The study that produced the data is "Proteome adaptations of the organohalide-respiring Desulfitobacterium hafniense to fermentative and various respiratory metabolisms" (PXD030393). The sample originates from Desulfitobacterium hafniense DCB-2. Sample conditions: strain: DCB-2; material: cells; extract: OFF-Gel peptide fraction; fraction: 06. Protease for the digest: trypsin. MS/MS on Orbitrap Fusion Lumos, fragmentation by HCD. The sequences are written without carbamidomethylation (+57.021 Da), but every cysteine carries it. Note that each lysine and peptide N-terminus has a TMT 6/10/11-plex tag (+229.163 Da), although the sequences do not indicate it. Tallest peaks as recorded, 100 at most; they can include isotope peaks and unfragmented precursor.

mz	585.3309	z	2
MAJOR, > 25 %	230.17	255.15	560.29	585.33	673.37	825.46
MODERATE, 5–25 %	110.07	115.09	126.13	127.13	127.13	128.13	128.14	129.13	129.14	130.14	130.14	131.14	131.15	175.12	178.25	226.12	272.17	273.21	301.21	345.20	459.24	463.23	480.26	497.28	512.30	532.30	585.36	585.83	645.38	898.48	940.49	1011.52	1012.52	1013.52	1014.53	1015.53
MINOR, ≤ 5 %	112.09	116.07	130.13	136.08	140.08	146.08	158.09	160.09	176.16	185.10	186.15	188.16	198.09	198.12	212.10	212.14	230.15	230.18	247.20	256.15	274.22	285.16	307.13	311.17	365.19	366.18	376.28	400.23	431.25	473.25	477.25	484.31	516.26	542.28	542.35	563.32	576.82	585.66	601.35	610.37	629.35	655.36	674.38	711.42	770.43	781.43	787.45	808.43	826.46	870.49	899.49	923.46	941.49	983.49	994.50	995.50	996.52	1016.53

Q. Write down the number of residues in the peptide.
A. 8 residues in total.

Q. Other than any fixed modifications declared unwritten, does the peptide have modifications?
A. No, there is none to report.

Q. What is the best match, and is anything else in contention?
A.
* DNTLPQPR	99%

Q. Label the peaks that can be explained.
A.
imm R-NH3: 112.09
tag reporter: 126.13
tag reporter: 127.13
tag reporter: 127.13
tag reporter: 128.13
tag reporter: 128.14
tag reporter: 129.13
tag reporter: 129.14
tag reporter: 130.13
tag reporter: 130.14
tag reporter: 130.14
tag reporter: 131.14
tag reporter: 131.15
y1-NH3: 158.09
y1: 175.12
internal PQ-CO: 198.12
internal PQ: 226.12
cleaved tag: 230.17
y2-NH3: 255.15
y2-NH3 13C: 256.15
y2: 272.17
b1: 345.20
y3: 400.23
a2: 431.25
b2: 459.24
y4-NH3: 480.26
y4: 497.28
a3: 532.30
b3-H2O: 542.28
b3: 560.29
parent-NH3(2+): 576.82
parent(2+): 585.33
parent(2+) 13C: 585.83
y5: 610.37
a4: 645.38
b4-H2O: 655.36
b4: 673.37
b4 13C: 674.38
y6: 711.42
b5: 770.43
y7-NH3: 808.43
y7: 825.46
y7 13C: 826.46
a6: 870.49
b6: 898.48
b6 13C: 899.49

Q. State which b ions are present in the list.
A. b1, b2, b3, b4, b5 and b6.